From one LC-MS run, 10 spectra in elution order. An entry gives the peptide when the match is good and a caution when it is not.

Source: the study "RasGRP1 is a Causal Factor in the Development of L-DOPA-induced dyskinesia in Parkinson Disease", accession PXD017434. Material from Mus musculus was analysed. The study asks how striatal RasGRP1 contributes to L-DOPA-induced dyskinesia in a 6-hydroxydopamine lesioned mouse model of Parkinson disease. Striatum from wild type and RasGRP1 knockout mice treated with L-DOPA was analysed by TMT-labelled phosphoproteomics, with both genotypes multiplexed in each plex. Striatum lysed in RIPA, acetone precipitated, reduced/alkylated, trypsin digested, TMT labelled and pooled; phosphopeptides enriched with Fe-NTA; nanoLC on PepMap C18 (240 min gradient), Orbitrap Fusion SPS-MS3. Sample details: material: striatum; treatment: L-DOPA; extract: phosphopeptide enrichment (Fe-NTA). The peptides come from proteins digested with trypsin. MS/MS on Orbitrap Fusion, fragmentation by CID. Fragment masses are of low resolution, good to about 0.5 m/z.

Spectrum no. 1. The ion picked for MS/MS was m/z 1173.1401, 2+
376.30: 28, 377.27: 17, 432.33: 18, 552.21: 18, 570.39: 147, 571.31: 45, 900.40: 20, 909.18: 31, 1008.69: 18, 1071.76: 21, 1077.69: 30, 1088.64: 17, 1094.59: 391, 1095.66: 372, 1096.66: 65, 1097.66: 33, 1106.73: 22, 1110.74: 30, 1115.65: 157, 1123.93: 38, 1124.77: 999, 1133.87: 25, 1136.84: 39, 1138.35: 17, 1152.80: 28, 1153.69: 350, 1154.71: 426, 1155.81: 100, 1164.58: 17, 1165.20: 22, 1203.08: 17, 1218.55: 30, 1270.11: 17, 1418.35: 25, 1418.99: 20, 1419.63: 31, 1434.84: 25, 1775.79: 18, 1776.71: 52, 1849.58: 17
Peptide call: [TMT6plex]-TTPSPK[TMT6plex]T[Phospho]PPGSGEPPK[TMT6plex] (prob. 55%); alternatively [TMT6plex]-TTPS[Phospho]PK[TMT6plex]TPPGSGEPPK[TMT6plex] (prob. 35%)
The doubt is over which residue is modified.
Species: Mus musculus
Fragment ions for the leading candidate:
m/z 1094.59: y9
m/z 1153.69: b7-H3PO4
m/z 570.39: y3
m/z 571.31: y3 M+1
m/z 1077.69: y9-NH3
m/z 376.30: y1
m/z 900.40: y7
m/z 432.33: b2

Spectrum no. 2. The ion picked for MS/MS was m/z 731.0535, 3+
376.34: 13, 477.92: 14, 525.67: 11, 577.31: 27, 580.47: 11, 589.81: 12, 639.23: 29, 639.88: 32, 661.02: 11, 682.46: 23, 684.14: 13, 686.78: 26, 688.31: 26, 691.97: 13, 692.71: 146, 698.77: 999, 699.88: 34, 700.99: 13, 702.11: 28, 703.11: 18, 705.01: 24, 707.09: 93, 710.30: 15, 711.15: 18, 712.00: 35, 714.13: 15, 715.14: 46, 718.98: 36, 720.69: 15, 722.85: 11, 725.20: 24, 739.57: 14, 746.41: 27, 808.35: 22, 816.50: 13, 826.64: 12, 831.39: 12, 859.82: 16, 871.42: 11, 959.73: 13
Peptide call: [TMT6plex]-DLTTSS[Phospho]VEK[TMT6plex]DSGGK[TMT6plex] (prob. 40%); alternatively [TMT6plex]-DLT[Phospho]TSSVEK[TMT6plex]DSGGK[TMT6plex] (prob. 30%); alternatively [TMT6plex]-DLTTS[Phospho]SVEK[TMT6plex]DSGGK[TMT6plex] (prob. 20%); alternatively [TMT6plex]-DLTT[Phospho]SSVEK[TMT6plex]DSGGK[TMT6plex] (prob. 10%)
The doubt is over which residue is modified.
Species: Mus musculus
Fragment ions for the leading candidate:
m/z 698.77: parent-H3PO4³⁺
m/z 692.71: y5
m/z 639.23: y8²⁺
m/z 577.31: y4
m/z 725.20: parent-H2O³⁺

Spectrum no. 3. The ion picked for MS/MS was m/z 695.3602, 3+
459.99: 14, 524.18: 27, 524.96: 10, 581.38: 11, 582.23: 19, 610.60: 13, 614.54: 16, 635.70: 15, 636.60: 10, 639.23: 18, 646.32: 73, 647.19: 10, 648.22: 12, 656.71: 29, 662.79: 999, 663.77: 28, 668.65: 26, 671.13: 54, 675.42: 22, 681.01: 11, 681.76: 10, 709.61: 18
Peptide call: [TMT6plex]-VAILT[Phospho]DDEEEQK[TMT6plex]R (prob. 90%)
Explained intensity: 71%
Cleavages seen: 1 of 12
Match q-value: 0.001
Species: Mus musculus
Fragment ions:
m/z 662.79: parent-H3PO4³⁺
m/z 524.18: y6²⁺

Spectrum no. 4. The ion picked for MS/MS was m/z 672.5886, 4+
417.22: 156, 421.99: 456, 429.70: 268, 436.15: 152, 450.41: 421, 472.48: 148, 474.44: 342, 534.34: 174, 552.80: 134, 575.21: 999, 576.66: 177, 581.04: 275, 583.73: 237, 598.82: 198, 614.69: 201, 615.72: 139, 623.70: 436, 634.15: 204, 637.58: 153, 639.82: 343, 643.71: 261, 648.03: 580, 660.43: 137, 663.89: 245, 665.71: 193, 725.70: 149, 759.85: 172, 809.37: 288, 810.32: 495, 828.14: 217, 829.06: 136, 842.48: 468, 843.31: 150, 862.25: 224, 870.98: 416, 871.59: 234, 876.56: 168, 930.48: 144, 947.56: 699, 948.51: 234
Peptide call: [TMT6plex]-LPS[Phospho]PTAAPQQSASQATPVTQGQGR (prob. 80%); alternatively [TMT6plex]-LPSPT[Phospho]AAPQQSASQATPVTQGQGR (prob. 5%)
The doubt is over which residue is modified.
Species: Mus musculus
Fragment ions for the leading candidate:
m/z 947.56: b7
m/z 648.03: parent-H3PO4⁴⁺
m/z 842.48: y8
m/z 421.99: y8²⁺
m/z 870.98: y17²⁺
m/z 948.51: b7 M+1
m/z 876.56: b6
m/z 417.22: y4
m/z 843.31: y8 M+1
m/z 472.48: y9²⁺

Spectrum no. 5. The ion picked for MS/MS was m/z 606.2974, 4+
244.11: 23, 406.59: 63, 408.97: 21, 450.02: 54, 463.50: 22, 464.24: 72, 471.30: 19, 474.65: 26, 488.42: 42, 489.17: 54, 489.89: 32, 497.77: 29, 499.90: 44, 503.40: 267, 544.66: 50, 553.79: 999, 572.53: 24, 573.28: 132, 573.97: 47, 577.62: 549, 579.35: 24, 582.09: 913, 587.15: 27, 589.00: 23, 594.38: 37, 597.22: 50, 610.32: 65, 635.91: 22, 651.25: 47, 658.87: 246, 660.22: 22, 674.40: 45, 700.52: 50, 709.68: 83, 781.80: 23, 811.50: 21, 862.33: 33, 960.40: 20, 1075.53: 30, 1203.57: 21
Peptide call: [TMT6plex]-DLDGS[Phospho]YDQLTGHPPGPSK[TMT6plex] (prob. 95%)
Explained intensity: 66%
Cleavages seen: 8 of 17
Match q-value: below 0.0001
Species: Mus musculus
Fragment ions:
m/z 553.79: y9²⁺
m/z 582.09: parent-H3PO4⁴⁺
m/z 503.40: y8²⁺
m/z 658.87: b9²⁺
m/z 573.28: b3
m/z 709.68: b10²⁺
m/z 674.40: y11²⁺
m/z 488.42: y12³⁺
m/z 862.33: b6-H3PO4
m/z 1075.53: b7
m/z 463.50: y2
m/z 811.50: y6
m/z 1203.57: b8
m/z 960.40: b6

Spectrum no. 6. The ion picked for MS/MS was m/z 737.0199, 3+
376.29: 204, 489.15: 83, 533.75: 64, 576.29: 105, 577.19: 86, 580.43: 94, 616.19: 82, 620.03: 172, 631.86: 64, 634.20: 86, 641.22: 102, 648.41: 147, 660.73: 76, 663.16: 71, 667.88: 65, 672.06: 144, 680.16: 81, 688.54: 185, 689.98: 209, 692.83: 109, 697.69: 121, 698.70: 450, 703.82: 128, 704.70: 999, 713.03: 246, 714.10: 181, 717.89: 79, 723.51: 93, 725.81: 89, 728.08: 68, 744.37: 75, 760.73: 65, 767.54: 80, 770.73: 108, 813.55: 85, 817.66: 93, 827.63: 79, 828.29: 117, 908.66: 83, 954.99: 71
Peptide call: [TMT6plex]-STS[Phospho]IDTGPTES[Phospho]PASLK[TMT6plex] (prob. 25%); alternatively [TMT6plex]-ST[Phospho]SIDTGPTES[Phospho]PASLK[TMT6plex] (prob. 20%); alternatively [TMT6plex]-S[Phospho]TSIDTGPTES[Phospho]PASLK[TMT6plex] (prob. 15%); alternatively [TMT6plex]-STSIDT[Phospho]GPTES[Phospho]PASLK[TMT6plex] (prob. 15%)
The doubt is over which residue is modified.
Fragment ions for the leading candidate:
m/z 704.70: parent-H3PO4³⁺
m/z 698.70: y11²⁺
m/z 376.29: y1
m/z 620.03: y9²⁺
m/z 648.41: y10²⁺
m/z 576.29: y3 or b9-H2O²⁺
m/z 817.66: b13²⁺
m/z 744.37: y5

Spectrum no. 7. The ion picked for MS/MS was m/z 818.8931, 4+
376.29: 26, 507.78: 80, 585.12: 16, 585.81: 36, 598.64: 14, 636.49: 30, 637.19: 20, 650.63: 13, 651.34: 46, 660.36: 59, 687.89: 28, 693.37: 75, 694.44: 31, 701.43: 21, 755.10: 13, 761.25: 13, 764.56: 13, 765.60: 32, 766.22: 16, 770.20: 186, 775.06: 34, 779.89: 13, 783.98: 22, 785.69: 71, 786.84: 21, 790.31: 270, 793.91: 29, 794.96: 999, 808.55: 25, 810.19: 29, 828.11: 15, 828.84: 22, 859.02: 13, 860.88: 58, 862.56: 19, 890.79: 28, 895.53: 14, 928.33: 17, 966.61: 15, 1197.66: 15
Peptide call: [TMT6plex]-K[TMT6plex]IAELEEERS[Phospho]QGS[Phospho]TSNSDWMK[TMT6plex] (prob. 35%); alternatively [TMT6plex]-K[TMT6plex]IAELEEERS[Phospho]QGSTS[Phospho]NSDWMK[TMT6plex] (prob. 15%); alternatively [TMT6plex]-K[TMT6plex]IAELEEERSQGS[Phospho]TS[Phospho]NSDWMK[TMT6plex] (prob. 10%); alternatively [TMT6plex]-K[TMT6plex]IAELEEERS[Phospho]QGST[Phospho]SNSDWMK[TMT6plex] (prob. 10%)
The doubt is over which residue is modified.
Fragment ions for the leading candidate:
m/z 770.20: b9-H2O²⁺
m/z 693.37: y3
m/z 660.36: b13-H3PO4³⁺
m/z 694.44: y3 M+1
m/z 636.49: b7²⁺
m/z 810.19: y12-H3PO4²⁺
m/z 376.29: y1
m/z 808.55: y4

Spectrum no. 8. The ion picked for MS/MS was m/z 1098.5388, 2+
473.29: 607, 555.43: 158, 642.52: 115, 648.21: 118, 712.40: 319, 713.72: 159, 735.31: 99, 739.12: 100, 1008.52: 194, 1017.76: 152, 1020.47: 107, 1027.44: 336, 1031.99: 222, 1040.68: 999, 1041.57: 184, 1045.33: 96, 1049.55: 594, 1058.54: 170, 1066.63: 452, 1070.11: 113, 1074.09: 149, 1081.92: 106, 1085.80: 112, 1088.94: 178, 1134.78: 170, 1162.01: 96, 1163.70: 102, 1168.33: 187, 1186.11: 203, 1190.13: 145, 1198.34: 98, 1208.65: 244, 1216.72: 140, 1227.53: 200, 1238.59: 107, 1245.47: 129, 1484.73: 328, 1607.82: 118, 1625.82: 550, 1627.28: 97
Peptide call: [TMT6plex]-GM[Oxidation]YDGPVFDLTTT[Phospho]PK[TMT6plex] (prob. 40%); alternatively [TMT6plex]-GM[Oxidation]YDGPVFDLT[Phospho]TTPK[TMT6plex] (prob. 15%); alternatively [TMT6plex]-GM[Oxidation]YDGPVFDLTT[Phospho]TPK[TMT6plex] (prob. 5%)
The doubt is over which residue is modified.
Fragment ions for the leading candidate:
m/z 473.29: y2
m/z 1049.55: parent-H3PO4²⁺
m/z 1625.82: b13-H3PO4
m/z 1484.73: y11
m/z 712.40: b4
m/z 1227.53: b9

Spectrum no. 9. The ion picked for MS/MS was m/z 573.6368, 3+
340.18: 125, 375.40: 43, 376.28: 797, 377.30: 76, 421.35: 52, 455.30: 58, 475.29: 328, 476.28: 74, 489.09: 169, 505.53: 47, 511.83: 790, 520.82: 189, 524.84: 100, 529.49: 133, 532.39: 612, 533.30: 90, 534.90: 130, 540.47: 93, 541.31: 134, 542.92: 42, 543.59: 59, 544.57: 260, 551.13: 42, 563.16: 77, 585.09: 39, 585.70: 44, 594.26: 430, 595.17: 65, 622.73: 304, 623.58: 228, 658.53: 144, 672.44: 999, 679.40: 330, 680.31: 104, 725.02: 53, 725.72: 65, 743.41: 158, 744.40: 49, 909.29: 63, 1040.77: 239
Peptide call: [TMT6plex]-S[Phospho]GGTMPSIFGVK[TMT6plex] (prob. 55%); alternatively [TMT6plex]-SGGT[Phospho]MPSIFGVK[TMT6plex] (prob. 35%)
The doubt is over which residue is modified.
Species: Mus musculus
Fragment ions for the leading candidate:
m/z 672.44: b11²⁺
m/z 376.28: y1
m/z 511.83: b8-H2O²⁺
m/z 532.39: y3
m/z 594.26: b9²⁺ or b4-H2O
m/z 679.40: y4
m/z 475.29: y2
m/z 622.73: b10²⁺
m/z 520.82: b8²⁺
m/z 489.09: y7²⁺
m/z 743.41: b5
m/z 541.31: parent-H3PO4³⁺
m/z 340.18: y4²⁺
m/z 680.31: y4 M+1
m/z 533.30: y3 M+1
m/z 377.30: y1 M+1
m/z 476.28: y2 M+1
m/z 909.29: b7-H2O
m/z 455.30: b7-H2O²⁺
m/z 744.40: b5 M+1

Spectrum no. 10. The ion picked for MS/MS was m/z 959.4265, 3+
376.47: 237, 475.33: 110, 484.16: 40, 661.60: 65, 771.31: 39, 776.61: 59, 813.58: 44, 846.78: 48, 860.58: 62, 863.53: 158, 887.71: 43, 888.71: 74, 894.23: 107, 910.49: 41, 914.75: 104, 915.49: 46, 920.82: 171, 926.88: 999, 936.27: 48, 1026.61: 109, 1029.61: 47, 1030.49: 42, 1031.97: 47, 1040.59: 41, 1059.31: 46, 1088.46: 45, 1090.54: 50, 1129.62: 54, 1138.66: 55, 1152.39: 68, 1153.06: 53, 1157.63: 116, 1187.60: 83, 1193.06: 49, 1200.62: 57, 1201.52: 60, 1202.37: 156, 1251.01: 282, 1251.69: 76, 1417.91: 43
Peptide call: [TMT6plex]-VAELEEEQS[Phospho]QGS[Phospho]SSYSDWVK[TMT6plex] (prob. 45%); alternatively [TMT6plex]-VAELEEEQS[Phospho]QGSSS[Phospho]YSDWVK[TMT6plex] (prob. 10%); alternatively [TMT6plex]-VAELEEEQSQGS[Phospho]SS[Phospho]YSDWVK[TMT6plex] (prob. 10%); alternatively [TMT6plex]-VAELEEEQS[Phospho]QGSS[Phospho]SYSDWVK[TMT6plex] (prob. 10%)
The doubt is over which residue is modified.
Fragment ions for the leading candidate:
m/z 926.88: parent-H3PO4³⁺
m/z 1251.01: b19²⁺
m/z 376.47: y1
m/z 863.53: y5
m/z 1202.37: b19-H3PO4²⁺
m/z 1157.63: b8
m/z 475.33: y2
m/z 1026.61: y6
m/z 1152.39: b18-H3PO4²⁺
m/z 661.60: y3
m/z 860.58: y12²⁺
m/z 1201.52: b18²⁺
m/z 776.61: y4
m/z 1200.62: y8
m/z 1129.62: a8
m/z 1029.61: b7
m/z 915.49: y13-H2O²⁺
m/z 771.31: b5